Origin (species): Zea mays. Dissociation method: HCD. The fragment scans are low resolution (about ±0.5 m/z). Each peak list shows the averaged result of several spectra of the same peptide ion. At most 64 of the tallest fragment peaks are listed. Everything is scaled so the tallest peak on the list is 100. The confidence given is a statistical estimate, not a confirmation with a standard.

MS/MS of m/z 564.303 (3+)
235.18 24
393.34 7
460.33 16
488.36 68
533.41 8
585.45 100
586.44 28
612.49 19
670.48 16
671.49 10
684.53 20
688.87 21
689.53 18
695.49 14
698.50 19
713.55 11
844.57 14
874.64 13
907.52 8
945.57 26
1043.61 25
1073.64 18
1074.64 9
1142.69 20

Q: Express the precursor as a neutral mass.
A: Taking the proton mass 1.00728 off the m/z and then multiplying by 3 gives 1689.887 Da.

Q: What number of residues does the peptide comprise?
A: 15 amino acid residues.

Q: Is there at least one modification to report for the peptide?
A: The answer is yes: carbamidomethylation on C9.

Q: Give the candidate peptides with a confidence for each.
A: NLSPHVQAC(cam)VPDLLK, 0.99

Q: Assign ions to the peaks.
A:
m/z 488.36: y4
m/z 585.45: y5
m/z 586.44: y5 M+1
m/z 684.53: y6
m/z 688.87: y12^2
m/z 844.57: y7
m/z 1043.61: y9
m/z 1142.69: y10

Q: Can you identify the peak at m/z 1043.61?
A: m/z 1043.61 corresponds to y9, i.e. the last 9 residues (QACVPDLLK), charge 1+.

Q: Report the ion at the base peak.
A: Peak m/z 585.45 -> y5: the last 5 residues (PDLLK), charge 1+.